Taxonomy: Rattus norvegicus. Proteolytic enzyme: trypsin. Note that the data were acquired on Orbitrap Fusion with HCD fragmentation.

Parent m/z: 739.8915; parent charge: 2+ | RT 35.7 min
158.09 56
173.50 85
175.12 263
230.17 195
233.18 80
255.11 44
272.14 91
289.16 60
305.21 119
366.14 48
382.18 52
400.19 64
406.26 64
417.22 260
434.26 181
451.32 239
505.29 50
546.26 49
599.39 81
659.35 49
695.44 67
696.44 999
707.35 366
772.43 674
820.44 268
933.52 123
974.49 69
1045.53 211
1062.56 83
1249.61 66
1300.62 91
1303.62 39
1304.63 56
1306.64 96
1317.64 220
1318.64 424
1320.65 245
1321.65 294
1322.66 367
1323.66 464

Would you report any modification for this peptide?
Yes (a TMTpro tag on the N-terminus).

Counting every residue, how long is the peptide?
The peptide is 10 residues long.

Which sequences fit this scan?
[+304.2071]-EASDLLEQNR, probability 99%

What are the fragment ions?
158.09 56 y1-NH3+
173.50 85 n/a
175.12 263 y1+
230.17 195 n/a
233.18 80 n/a
255.11 44 n/a
272.14 91 y2-NH3+
289.16 60 y2+
305.21 119 intact tag
366.14 48 n/a
382.18 52 n/a
400.19 64 y3-NH3+
406.26 64 a1+
417.22 260 y3+
434.26 181 b1+
451.32 239 n/a
505.29 50 b2+
546.26 49 y4+
599.39 81 n/a
659.35 49 y5+
695.44 67 n/a
696.44 999 n/a
707.35 366 b4+
772.43 674 y6+
820.44 268 b5+
933.52 123 b6+
974.49 69 y8+
1045.53 211 y9+
1062.56 83 b7+
1249.61 66 n/a
1300.62 91 n/a
1303.62 39 n/a
1304.63 56 n/a
1306.64 96 n/a
1317.64 220 n/a
1318.64 424 n/a
1320.65 245 n/a
1321.65 294 n/a
1322.66 367 n/a
1323.66 464 n/a

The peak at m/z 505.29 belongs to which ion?
That's b2+ at m/z 505.29, in other words the first 2 residues (EA), charge 1+.

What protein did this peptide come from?
Myosin phosphatase Rho-interacting protein (Mprip, Q9ERE6), residues 693 to 702.

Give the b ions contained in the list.
b1, b2, b4, b5, b6 and b7.

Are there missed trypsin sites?
Zero missed sites.